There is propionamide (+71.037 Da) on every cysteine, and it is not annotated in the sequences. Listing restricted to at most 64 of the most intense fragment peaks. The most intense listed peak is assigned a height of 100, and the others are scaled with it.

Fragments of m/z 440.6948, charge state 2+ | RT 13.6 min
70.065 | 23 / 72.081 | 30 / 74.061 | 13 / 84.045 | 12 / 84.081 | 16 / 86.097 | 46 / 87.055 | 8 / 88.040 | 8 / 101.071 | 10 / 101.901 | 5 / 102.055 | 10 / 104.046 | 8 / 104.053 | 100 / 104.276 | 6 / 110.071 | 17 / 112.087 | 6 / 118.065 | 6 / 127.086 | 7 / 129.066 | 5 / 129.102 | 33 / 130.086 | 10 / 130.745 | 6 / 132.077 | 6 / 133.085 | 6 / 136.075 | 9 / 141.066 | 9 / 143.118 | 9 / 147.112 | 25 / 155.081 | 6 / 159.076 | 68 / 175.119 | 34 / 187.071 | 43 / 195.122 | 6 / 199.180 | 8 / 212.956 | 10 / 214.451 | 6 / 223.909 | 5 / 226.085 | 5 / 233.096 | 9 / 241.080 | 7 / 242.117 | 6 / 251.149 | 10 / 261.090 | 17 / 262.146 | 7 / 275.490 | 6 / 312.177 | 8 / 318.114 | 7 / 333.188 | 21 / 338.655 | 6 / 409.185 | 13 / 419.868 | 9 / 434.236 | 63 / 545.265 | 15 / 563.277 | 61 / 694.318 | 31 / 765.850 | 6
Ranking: {"DAMETASR": 0.99}
Error: -0.7 ppm
Precursor neutral mass: 879.375 Da
Residues whose order the peaks leave open: D1-A2, A6-S7
Fragment ions: 175.119 (y1), 333.188 (y3), 434.236 (y4), 563.277 (y5), 694.318 (y6), 187.071 (b2), 318.114 (b3), 545.265 (y5-H2O), 338.655 (y6-H2O++), 88.040 (a1), 159.076 (a2), 233.096 (ME-CO internal), 261.090 (ME internal), 74.061 (imm. T), 84.045 (imm. E-H2O), 102.055 (imm. E), 104.053 (imm. M), 112.087 (imm. R-NH3)

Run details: Species of origin: Bos taurus. Kidney cortex and medulla powder was lysed, separated by SDS-PAGE, and each lane cut into 10 slices for in-gel trypsin digestion. Peptides were run on EASY-nLC 1200 C18 nanoLC with a Q Exactive HF Orbitrap; slice data merged per animal. Digestion was done with trypsin. MS/MS acquired on Q Exactive HF.